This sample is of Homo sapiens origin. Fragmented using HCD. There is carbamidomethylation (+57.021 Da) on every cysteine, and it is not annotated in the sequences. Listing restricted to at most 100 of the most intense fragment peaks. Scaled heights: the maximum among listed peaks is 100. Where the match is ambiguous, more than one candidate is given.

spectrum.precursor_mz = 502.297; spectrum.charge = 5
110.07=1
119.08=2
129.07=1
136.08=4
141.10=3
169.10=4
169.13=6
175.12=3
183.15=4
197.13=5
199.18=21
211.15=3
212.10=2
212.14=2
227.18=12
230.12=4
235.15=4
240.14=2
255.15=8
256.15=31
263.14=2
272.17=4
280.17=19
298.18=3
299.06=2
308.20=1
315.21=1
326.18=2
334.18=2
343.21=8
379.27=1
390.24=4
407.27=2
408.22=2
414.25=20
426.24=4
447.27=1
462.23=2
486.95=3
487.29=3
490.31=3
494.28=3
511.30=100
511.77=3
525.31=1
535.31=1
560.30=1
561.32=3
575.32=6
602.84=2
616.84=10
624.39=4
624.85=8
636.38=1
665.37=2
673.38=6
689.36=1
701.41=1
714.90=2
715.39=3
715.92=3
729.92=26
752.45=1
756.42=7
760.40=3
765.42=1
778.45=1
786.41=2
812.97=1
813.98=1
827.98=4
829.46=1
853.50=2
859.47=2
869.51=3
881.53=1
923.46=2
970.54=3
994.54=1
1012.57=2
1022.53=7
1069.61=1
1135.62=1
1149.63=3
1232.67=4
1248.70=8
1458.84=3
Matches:
- LLYVALAHMHVPLPVTQLPAAPR	99%
Modifications: none
Elemental formula: C118H191N31O27S
Calculated monoisotopic mass: 2506.4246 Da
Backbone bonds with an ion: 17 of 22
From protein: Arylsulfatase G (ARSG, Q96EG1)
Protein's organism: Homo sapiens
Neutral mass: 2506.449 Da
Assignments: y1 at 175.12 | y2 at 272.17 | y3 at 343.21 | y4 at 414.25 | y5 at 511.30 | y5^2 at 256.15 | y6 at 624.39 | y7 at 752.45 | y8 at 853.50 | y10^2 at 525.31 | b2 at 227.18 | b3 at 390.24 | b8 at 881.53 | b9 at 1012.57 | b10 at 1149.63 | b10^2 at 575.32 | b11 at 1248.70 | b11^2 at 624.85 | b12^2 at 673.38 | b13 at 1458.84 | b13^2 at 729.92 | b13^3 at 486.95 | b14^2 at 778.45 | b15^2 at 827.98 | y2-NH3 at 255.15 | y3-NH3 at 326.18 | y5-NH3 at 494.28 | b16-H2O^2 at 869.51 | a2 at 199.18 | PA-CO internal at 141.10 | PA internal at 169.10 | VP-CO internal at 169.13 | PL-CO internal at 183.15 | VP internal at 197.13 | PL internal at 211.15 | TQ-H2O internal at 212.10 | TQ internal at 230.12 | YV-CO internal at 235.15 | PAA internal at 240.14 | YV internal at 263.14 | PVT-H2O internal at 280.17 | PVT internal at 298.18 | PLP internal at 308.20 | YVA internal at 334.18 | VPLP internal at 407.27 | PVTQ internal at 426.24 | LYVA internal at 447.27 | PLPVTQ internal at 636.38 | imm. H at 110.07 | imm. Y at 136.08 | b13^3+i at 487.29